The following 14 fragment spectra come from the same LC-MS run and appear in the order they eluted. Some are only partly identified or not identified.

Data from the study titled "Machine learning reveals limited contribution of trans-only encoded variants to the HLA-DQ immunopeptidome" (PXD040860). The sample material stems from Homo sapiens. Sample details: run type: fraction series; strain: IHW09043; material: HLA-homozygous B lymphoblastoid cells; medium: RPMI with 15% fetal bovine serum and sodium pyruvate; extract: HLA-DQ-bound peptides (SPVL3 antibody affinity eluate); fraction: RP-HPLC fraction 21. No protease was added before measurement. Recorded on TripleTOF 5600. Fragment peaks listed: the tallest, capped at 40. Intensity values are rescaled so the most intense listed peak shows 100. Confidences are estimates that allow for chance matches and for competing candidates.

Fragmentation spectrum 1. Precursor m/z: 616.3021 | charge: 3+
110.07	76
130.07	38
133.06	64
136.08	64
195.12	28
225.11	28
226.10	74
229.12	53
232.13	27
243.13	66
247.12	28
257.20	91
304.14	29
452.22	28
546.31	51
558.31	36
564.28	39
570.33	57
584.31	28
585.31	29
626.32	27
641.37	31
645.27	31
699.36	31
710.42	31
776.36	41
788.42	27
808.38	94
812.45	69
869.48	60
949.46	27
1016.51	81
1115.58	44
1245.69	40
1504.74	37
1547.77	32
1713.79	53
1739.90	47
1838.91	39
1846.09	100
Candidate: VENKVLEGM(ox)VEENQVN
Probability correct: 99%
Molecular formula: C76H127N21O30S; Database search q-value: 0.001; Neutral mass: 1845.884 Da; Order not shown by the fragments: V1-E2, K4-V5, L6-E7, E11-Q14
Assignments:
808.38  b14++
1016.51  b9
812.45  b7
133.06  y1
869.48  b8
570.33  b5
229.12  b2
1115.58  b10
1504.74  y13
232.13  y2

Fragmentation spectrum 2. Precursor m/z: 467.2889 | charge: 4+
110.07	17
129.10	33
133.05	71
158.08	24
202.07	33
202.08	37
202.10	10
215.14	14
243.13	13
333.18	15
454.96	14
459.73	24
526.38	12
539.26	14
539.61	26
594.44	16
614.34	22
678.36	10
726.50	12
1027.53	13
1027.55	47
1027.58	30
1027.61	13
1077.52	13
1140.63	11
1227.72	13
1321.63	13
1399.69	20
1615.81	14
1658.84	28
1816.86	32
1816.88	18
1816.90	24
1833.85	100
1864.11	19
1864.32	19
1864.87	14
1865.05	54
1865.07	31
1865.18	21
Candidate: KIKGVISIPRLQAEARS
Probability correct: 90%
Molecular formula: C82H148N26O23; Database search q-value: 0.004; Neutral mass: 1865.126 Da; Order not shown by the fragments: K1-V5, P9-E14, A15-S17
Assignments:
1027.58  y9
614.34  y11++
333.18  y3
726.50  b7
526.38  b5
1140.63  y10

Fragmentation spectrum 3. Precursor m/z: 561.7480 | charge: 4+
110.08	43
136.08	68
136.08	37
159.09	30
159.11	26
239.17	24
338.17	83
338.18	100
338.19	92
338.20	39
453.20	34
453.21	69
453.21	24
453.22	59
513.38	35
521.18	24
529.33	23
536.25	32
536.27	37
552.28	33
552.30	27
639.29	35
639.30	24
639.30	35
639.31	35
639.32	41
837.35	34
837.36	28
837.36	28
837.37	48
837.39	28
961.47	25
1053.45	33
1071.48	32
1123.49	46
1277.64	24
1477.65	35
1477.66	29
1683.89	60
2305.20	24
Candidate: YRTDWDHSWTEQSVDYR
Probability correct: 90%
Molecular formula: C99H134N28O33; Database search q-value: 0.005; Neutral mass: 2242.963 Da; Order not shown by the fragments: Y1-D4, W5-D6, H7-E11, Y16-R17
Assignments:
338.18  y2
453.21  y3
136.08  Y immonium
1477.65  b11
639.31  y5
837.35  b6
552.28  y4
536.25  b4
159.09  W immonium

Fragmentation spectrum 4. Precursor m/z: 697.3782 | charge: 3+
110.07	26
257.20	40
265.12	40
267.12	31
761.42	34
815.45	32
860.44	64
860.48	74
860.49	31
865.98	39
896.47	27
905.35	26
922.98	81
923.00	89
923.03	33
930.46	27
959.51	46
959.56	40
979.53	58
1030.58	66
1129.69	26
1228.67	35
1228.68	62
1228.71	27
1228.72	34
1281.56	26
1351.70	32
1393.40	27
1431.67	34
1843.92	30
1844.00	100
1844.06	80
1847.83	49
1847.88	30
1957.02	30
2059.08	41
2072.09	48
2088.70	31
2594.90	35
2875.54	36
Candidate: TPEKGYLAVAVVKTSDANIN
Probability correct: 90%
Molecular formula: C92H152N24O31; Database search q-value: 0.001; Neutral mass: 2089.113 Da; Order not shown by the fragments: T1-A8, A10-V12, K13-A17
Assignments:
923.00  b18++
860.44  b8
1228.68  b12
979.53  b19++
959.51  b9
865.98  b17++

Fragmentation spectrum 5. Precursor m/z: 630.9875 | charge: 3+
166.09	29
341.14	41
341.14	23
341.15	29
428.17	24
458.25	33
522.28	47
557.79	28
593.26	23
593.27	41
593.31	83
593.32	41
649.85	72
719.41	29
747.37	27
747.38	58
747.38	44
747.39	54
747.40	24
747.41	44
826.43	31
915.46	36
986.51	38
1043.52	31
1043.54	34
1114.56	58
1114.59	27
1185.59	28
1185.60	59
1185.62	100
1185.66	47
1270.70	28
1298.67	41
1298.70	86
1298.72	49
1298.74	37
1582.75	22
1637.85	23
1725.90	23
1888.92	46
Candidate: RPGPGAGPGPAAGAALPDQSF
Probability correct: 90%
Molecular formula: C83H127N25O26; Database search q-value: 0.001; Neutral mass: 1889.941 Da; Order not shown by the fragments: R1-G7, P8-G9, P10-A11, P17-S20
Assignments:
1185.62  b15
1298.70  b16
593.31  b15++
649.85  b16++
1114.56  b14
747.38  b18-NH3++
747.39  b9
522.28  b13++
593.32  b7
986.51  b12
1043.54  b13
458.25  b11++
826.43  b10-H2O
166.09  y1
341.15  int. PDQ
557.79  b14++
1270.70  a16
593.26  y5

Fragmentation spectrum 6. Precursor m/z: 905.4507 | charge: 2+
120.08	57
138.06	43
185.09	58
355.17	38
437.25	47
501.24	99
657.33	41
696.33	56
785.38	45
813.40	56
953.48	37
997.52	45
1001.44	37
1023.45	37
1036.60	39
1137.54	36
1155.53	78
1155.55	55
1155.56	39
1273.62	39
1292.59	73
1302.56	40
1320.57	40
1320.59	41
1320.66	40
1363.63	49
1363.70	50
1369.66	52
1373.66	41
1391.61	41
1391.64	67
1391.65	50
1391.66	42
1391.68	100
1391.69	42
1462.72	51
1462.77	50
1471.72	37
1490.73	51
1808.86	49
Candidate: SRQEPSQGTTTFAVTSI
Probability correct: 90%
Molecular formula: C76H124N22O29; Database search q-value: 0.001; Neutral mass: 1808.887 Da; Order not shown by the fragments: S1-E4, P5-Q7, G8-A13, T15-I17
Assignments:
501.24  b4
120.08  F immonium
696.33  b13++
1155.55  b11-H2O
1490.73  b14
1462.72  a14
1391.65  b13
997.52  y10
355.17  b3-NH3

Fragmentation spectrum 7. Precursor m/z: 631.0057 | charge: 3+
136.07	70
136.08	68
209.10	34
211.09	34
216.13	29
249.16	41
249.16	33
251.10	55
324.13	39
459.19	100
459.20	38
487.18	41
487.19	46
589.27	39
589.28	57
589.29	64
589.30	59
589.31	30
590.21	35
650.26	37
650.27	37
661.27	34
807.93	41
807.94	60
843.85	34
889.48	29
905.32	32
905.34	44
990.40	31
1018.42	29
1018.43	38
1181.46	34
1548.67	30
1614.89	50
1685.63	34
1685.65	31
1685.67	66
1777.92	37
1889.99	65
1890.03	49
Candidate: IYDEILQSKVLPSKEE
Probability correct: 90%
Molecular formula: C85H139N19O29; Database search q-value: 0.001; Neutral mass: 1889.995 Da; Order not shown by the fragments: D3-L11, P12-K14
Assignments:
136.07  Y immonium
589.29  y5
1614.89  b14
807.93  y14++
1777.92  y15
249.16  a2
889.48  y15++

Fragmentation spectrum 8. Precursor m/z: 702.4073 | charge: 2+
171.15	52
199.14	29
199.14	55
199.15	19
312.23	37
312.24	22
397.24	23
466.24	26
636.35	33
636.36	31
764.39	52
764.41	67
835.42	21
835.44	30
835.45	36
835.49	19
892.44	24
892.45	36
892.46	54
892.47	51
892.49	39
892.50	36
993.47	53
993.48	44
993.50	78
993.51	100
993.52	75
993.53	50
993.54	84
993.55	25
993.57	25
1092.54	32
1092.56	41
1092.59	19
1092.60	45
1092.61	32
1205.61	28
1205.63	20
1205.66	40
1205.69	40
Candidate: VVLVTGAGAGLGRAY
Probability correct: 99%
Molecular formula: C63H106N18O18; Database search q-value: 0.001; Neutral mass: 1402.800 Da; Order not shown by the fragments: G8-A9, G10-L11, G12-Y15
Assignments:
993.51  y11
764.41  y8
199.14  b2
892.46  y10
171.15  a2
1205.69  b14-NH3
1205.66  y13
312.23  b3
636.35  y6
835.44  y9
466.24  y4
1092.59  y12

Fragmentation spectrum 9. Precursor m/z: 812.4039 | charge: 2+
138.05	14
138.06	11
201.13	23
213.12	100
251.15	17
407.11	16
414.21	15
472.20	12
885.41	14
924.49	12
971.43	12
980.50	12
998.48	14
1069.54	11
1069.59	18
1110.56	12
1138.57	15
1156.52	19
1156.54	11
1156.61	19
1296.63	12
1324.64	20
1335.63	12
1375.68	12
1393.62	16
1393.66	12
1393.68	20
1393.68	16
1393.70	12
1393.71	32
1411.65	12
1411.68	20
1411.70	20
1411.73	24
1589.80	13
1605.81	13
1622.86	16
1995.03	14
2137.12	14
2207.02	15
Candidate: EVDQIYHLASPASPP
Probability correct: 90%
Molecular formula: C73H110N18O24; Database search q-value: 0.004; Neutral mass: 1622.793 Da; Order not shown by the fragments: E1-Q4, I5-H7, P11-A12
Assignments:
213.12  y2
1393.68  b13-H2O
1411.68  b13
1324.64  b12
1138.57  b10-H2O
998.48  b8
885.41  b7
472.20  b4
980.50  b8-H2O
1069.54  b9
1156.54  b10

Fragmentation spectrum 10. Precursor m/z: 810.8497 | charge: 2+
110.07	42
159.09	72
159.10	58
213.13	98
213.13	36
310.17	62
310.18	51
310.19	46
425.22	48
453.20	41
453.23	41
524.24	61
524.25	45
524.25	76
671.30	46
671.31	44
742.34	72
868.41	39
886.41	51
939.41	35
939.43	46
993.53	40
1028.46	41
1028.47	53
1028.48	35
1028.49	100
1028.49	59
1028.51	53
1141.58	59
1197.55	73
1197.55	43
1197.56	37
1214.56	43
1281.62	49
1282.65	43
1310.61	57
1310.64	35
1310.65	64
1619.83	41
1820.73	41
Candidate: SDLHAFAGSAAWDDSA
Probability correct: 90%
Molecular formula: C70H97N19O26; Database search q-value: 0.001; Neutral mass: 1619.685 Da; Order not shown by the fragments: S1-H4, G8-S9, D13-A16
Assignments:
159.09  W immonium
742.34  b7
886.41  b9
939.43  b10-H2O
524.25  b5
671.31  b6
1214.56  b12
453.20  b4
868.41  b9-H2O
1028.48  b11

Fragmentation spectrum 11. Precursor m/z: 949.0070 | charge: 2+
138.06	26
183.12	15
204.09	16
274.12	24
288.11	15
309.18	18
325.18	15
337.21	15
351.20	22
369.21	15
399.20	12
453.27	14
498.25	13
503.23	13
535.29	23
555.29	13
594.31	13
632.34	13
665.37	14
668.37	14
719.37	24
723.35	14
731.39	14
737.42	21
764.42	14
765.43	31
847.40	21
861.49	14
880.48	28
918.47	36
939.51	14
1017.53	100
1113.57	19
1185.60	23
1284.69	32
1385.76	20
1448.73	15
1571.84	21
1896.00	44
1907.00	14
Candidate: GPVSKYSQAVPAVTEGPIP
Probability correct: 90%
Molecular formula: C86H137N21O27; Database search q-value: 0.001; Neutral mass: 1895.999 Da; Order not shown by the fragments: G1-Y6, Q8-A9, P11-A12, E15-P19
Assignments:
1017.53  b10
918.47  b9
1284.69  b13
765.43  y8-H2O
880.48  y9
719.37  b7
1185.60  b12
1385.76  b14
632.34  b6

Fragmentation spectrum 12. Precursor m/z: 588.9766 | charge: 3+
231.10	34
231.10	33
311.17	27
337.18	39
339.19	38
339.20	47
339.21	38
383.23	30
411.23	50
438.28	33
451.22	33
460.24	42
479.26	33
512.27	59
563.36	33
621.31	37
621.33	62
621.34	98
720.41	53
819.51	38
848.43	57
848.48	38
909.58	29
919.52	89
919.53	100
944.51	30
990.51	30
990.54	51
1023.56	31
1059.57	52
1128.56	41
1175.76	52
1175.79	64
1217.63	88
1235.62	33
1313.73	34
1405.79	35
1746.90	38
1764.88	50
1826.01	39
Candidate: NPAPQIVQAASSAPALET
Probability correct: 60%
Neutral mass: 1763.908 Da
Assignments:
1217.63  b13-H2O
621.33  b6
512.27  y5-H2O
720.41  b7
1059.57  b11-H2O
990.54  b10
339.20  int. PQI
231.10  y2-H2O
1235.62  b13

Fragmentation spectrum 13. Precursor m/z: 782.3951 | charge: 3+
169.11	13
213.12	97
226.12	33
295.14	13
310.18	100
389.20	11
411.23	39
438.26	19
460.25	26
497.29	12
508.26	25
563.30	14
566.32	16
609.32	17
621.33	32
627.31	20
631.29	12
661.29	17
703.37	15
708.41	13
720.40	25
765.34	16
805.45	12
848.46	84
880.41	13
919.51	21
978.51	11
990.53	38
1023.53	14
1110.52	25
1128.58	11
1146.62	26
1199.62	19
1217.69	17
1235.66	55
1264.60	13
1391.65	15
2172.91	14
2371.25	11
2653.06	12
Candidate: NPAPQIVQAASSAPALETDSSPPP
Probability correct: 90%
Molecular formula: C101H161N27O37; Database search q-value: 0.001; Neutral mass: 2344.163 Da; Order not shown by the fragments: N1-Q5, S11-A13, P14-S21
Assignments:
310.18  y3
213.12  y2
848.46  b8
990.53  b10
226.12  int. PQ
621.33  b6
1110.52  y11
508.26  b5
720.40  b7
919.51  b9
703.37  b7-NH3

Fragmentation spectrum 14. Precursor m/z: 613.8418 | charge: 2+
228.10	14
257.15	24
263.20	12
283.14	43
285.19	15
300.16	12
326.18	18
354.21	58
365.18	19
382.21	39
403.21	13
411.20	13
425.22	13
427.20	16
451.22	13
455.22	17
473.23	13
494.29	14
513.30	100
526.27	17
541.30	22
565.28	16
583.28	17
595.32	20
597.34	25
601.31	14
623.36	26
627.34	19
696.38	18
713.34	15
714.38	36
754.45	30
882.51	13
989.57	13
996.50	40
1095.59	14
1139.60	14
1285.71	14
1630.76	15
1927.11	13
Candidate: ASSVGAAGIPAGGVL
Probability correct: 90%
Molecular formula: C53H91N15O18; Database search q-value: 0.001; Neutral mass: 1225.669 Da; Order not shown by the fragments: A1-V4, G5-A6, A7-I9, P10-G13
Assignments:
513.30  y6
283.14  int. PAGG
996.50  b13
382.21  int. PAGGV
714.38  b9
754.45  y9
696.38  b9-H2O
583.28  b8-H2O
455.22  b6-H2O
526.27  b7-H2O
228.10  b3-H2O
1095.59  b14
473.23  b6
882.51  y11